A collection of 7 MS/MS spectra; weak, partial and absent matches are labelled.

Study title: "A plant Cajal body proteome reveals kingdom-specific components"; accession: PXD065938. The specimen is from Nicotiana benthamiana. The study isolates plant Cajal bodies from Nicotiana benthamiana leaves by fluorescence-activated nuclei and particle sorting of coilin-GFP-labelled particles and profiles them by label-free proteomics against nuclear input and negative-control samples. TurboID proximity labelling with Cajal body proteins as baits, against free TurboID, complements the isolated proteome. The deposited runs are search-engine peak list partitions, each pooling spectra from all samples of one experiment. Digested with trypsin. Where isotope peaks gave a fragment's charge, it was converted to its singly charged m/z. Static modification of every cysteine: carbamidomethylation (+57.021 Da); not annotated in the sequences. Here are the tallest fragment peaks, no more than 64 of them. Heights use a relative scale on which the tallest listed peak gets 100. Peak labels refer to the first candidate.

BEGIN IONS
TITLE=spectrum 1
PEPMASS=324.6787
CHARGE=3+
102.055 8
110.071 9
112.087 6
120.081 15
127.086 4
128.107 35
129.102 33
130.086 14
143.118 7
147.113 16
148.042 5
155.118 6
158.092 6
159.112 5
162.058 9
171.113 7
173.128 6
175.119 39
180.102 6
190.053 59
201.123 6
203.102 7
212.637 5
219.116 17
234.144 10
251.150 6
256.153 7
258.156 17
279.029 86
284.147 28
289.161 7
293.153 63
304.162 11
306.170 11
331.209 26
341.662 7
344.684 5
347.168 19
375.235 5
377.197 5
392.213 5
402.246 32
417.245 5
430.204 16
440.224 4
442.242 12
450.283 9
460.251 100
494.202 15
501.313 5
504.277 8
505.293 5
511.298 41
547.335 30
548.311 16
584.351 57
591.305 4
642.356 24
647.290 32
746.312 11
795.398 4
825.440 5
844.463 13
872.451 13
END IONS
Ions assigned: none
What it could be: not identified
Neutral mass: 971.014 Da

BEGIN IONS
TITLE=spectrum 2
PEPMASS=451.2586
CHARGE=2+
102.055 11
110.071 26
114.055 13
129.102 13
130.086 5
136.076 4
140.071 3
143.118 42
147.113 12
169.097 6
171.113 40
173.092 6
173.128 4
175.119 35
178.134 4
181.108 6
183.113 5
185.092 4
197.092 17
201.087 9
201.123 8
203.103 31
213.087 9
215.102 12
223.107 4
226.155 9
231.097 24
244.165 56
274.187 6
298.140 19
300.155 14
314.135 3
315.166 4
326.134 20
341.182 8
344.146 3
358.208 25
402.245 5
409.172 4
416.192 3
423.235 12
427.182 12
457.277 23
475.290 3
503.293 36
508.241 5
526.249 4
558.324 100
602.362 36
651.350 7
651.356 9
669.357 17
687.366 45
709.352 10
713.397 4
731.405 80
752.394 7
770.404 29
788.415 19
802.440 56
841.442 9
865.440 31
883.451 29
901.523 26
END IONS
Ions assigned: 731.405 y6, 802.440 y7, 143.118 a2, 171.113 b2, 503.293 y4, 602.362 y5, 175.119 y1, 300.155 b3, 102.055 immonium E, 274.187 y2, 402.245 y3, 713.397 y6-H2O
What it could be:
1. VAEVTQVR	98%
Modifications: none
Formula: C38H68N12O13
Monoisotopic mass: 900.5029 Da
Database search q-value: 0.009
Neutral mass: 900.503 Da

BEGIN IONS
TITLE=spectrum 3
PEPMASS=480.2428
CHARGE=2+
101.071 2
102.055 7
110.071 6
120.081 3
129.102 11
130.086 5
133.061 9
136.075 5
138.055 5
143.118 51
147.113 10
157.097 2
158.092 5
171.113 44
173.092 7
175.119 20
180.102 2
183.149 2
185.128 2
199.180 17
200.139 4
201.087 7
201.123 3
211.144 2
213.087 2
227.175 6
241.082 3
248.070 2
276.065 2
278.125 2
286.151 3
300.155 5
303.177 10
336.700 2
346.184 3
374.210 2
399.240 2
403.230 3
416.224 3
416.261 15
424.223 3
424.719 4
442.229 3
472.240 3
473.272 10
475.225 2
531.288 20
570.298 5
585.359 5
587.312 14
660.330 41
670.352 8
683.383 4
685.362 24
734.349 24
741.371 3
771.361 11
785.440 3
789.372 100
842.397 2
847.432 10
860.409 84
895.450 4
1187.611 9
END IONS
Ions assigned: 789.372 y6, 860.409 y7, 143.118 a2, 171.113 b2, 660.330 y5, 531.288 y4, 175.119 y1, 416.261 y3, 771.361 y6-H2O, 303.177 y2, 102.055 immonium E, 201.087 internal-AE, 173.092 internal-AE-CO, 300.155 b3, 158.092 y1-NH3, 286.151 y2-NH3, 101.071 immonium Q, 842.397 y7-H2O
What it could be:
1. VAEEDLQR	98%
Modifications: none
Formula: C39H66N12O16
Monoisotopic mass: 958.4720 Da
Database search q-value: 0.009
Neutral mass: 958.471 Da

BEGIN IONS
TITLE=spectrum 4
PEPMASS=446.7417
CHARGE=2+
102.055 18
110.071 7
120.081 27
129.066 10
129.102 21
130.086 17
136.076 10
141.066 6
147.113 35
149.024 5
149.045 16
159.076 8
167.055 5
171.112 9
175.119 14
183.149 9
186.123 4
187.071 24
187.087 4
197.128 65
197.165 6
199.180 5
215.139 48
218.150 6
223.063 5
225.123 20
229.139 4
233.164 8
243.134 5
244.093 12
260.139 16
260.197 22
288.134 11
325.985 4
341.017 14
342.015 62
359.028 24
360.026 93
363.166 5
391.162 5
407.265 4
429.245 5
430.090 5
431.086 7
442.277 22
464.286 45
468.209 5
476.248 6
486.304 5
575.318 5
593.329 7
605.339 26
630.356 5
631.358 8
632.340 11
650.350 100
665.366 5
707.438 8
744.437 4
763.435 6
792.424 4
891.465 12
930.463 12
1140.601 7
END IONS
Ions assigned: 650.350 y6, 215.139 a2, 464.286 y4, 147.113 y1, 120.081 immonium F, 260.197 y2, 129.102 y1-H2O, 225.123 b2-H2O, 102.055 a1, 130.086 y1-NH3, 244.093 internal-GEG, 632.340 y6-H2O, 593.329 y5, 763.435 y7, 391.162 internal-GEGF, 575.318 y5-H2O, 243.134 b2, 468.209 b5-H2O, 407.265 y3
What it could be:
1. ELGEGFLK	99%
Modifications: none
Formula: C41H65N9O13
Monoisotopic mass: 891.4702 Da
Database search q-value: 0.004
Neutral mass: 891.469 Da

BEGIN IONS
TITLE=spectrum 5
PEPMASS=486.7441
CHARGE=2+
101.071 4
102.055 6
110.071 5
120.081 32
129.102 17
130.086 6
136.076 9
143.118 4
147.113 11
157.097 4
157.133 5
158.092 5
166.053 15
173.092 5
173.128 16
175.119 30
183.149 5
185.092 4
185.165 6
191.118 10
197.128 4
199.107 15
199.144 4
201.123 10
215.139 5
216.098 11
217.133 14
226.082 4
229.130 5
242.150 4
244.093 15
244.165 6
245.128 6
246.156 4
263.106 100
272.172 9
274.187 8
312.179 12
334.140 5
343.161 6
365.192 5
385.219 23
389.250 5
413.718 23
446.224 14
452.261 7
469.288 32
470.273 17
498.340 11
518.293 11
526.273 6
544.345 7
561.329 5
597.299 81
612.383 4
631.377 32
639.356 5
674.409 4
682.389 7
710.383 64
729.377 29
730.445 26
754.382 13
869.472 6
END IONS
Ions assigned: 263.106 y2, 597.299 b5, 710.383 b6, 385.219 b3, 166.053 y1, 199.107 y2-CH4SO, 682.389 a6, 102.055 y1-CH4SO
What it could be:
1. RLDPDLPM(ox)	30%
2. RLDPDIPM(ox)	30%
Leucine and isoleucine cannot be told apart here.
Neutral mass: 971.474 Da

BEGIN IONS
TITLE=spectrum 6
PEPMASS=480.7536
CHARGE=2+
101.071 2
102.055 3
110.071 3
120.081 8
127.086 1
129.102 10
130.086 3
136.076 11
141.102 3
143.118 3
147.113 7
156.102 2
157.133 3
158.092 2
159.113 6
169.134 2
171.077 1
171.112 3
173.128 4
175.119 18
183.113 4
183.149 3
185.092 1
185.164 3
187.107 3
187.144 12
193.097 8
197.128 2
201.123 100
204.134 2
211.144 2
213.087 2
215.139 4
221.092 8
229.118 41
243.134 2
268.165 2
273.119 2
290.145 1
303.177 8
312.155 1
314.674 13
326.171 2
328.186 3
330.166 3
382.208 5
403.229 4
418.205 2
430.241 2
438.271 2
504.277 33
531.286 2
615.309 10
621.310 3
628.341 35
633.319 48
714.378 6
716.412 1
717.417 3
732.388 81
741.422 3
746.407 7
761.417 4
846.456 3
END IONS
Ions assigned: 201.123 a2, 732.388 y6, 633.319 y5, 229.118 b2, 504.277 y4, 175.119 y1, 187.144 internal-TI-CO, 615.309 y5-H2O, 714.378 y6-H2O, 403.229 y3, 215.139 internal-TI, 102.055 immonium E, 328.186 b3, 330.166 internal-VET, 197.128 internal-TI-H2O, 273.119 y2-NH3, 158.092 y1-NH3, 290.145 y2, 312.155 internal-VET-H2O
What it could be:
1. DIVETIDR	98%
Modifications: none
Formula: C40H69N11O16
Monoisotopic mass: 959.4924 Da
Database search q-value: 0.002
Neutral mass: 959.493 Da

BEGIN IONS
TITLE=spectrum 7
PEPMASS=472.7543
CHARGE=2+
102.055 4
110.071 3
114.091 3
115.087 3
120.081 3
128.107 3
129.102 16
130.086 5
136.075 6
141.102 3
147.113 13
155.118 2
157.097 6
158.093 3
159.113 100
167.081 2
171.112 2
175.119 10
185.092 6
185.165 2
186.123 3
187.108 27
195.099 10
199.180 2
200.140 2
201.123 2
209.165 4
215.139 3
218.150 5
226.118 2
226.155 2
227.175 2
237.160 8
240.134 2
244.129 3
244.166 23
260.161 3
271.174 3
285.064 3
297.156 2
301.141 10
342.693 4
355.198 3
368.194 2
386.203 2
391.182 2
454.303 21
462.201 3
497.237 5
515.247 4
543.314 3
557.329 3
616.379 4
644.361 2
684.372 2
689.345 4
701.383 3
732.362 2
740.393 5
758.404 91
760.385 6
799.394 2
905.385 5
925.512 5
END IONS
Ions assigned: none
What it could be: no reliable match
Neutral mass: 943.494 Da